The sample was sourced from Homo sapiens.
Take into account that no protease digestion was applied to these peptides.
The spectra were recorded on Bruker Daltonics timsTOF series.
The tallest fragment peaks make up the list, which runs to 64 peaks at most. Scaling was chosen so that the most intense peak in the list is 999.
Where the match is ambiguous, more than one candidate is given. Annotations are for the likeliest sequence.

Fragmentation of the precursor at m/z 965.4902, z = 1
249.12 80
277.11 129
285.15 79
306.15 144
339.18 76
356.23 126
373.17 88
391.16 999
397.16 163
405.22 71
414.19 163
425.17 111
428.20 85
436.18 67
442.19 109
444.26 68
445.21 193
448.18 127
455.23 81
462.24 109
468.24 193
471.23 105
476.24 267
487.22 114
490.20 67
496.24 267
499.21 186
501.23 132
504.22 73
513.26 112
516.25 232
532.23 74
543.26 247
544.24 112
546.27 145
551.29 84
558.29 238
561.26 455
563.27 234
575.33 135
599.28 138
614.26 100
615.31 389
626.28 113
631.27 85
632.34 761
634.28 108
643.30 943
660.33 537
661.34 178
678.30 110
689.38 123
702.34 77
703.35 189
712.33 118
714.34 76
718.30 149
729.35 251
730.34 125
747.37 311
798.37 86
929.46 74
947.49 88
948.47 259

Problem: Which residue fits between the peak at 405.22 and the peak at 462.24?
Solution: The distance between the peaks is 57.02, which fits the residue mass of glycine (G), 57.02.

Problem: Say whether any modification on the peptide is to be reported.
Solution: No, there is none to report.

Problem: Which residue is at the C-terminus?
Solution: L/I, that is, leucine or isoleucine.

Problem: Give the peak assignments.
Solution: 306.15 -> y3 | 405.22 -> y4 | 462.24 -> y5 | 575.33 -> y6 | 689.38 -> y7 | 277.11 -> b2 | 391.16 -> b3 | 504.22 -> b4 | 561.26 -> b5 | 660.33 -> b6 | 747.37 -> b7 | 487.22 -> b4-NH3 | 543.26 -> b5-H2O | 544.24 -> b5-NH3 | 643.30 -> b6-NH3 | 729.35 -> b7-H2O | 730.34 -> b7-NH3 | 249.12 -> a2 | 476.24 -> a4 | 632.34 -> a6 | 947.49 -> p-H2O | 948.47 -> p-NH3 | 285.15 -> internal NLG | 414.19 -> internal ENLG | 661.34 -> b6 M+1

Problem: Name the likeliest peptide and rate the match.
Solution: FENLGVSSL [high]

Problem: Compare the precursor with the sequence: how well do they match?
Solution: From the calculated m/z, 965.4938, an error of -3.8 ppm follows.